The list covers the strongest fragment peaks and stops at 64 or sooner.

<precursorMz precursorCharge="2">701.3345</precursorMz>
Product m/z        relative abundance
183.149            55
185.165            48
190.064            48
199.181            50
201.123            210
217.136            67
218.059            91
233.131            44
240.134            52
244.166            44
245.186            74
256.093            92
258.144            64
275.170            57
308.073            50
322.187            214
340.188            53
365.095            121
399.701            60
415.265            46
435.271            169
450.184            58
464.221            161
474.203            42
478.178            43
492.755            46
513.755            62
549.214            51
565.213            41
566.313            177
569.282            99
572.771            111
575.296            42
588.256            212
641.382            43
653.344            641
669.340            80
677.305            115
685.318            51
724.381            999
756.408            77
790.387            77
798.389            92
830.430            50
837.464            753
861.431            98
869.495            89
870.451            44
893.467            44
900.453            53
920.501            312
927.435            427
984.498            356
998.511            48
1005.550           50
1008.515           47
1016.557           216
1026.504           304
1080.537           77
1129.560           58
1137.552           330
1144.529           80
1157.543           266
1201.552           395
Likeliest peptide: SLGC[Carbamidomethyl]M[Oxidation]LASMIFR
Confidence: 99%
Calculated monoisotopic mass: 1400.6614 Da
Error: -5.0 ppm
Share of listed intensity explained: 60%
Bond coverage: 9 of 11
Neutral mass: 1400.654 Da
Fragment matches:
- 724.38: y6
- 837.46: y7
- 653.34: y5
- 1201.55: y10
- 984.50: y8
- 1137.55: y10-CH4SO
- 920.50: y8-CH4SO
- 322.19: y2
- 201.12: b2
- 566.31: y4
- 435.27: y3
- 365.10: internal GC[Carbamidomethyl]M[Oxidation]
- 572.77: y9++
- 218.06: internal GC[Carbamidomethyl]
- 669.34: prec-CH4SO++
- 1144.53: y9
- 1080.54: y9-CH4SO
- 258.14: b3
- 240.13: b3-H2O
- 308.07: internal C[Carbamidomethyl]M[Oxidation]
- 190.06: internal GC[Carbamidomethyl]-CO
- 492.76: y8++
- 478.18: internal LGC[Carbamidomethyl]M[Oxidation]
- 565.21: b5

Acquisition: Sample origin: Homo sapiens. The sample: run type: fraction series; material: cell lysate tryptic digest; method: 2D SCX-RP UHPLC-MS/MS, long gradients; fraction: SCX 50 mM salt step. Acquired with HCD fragmentation.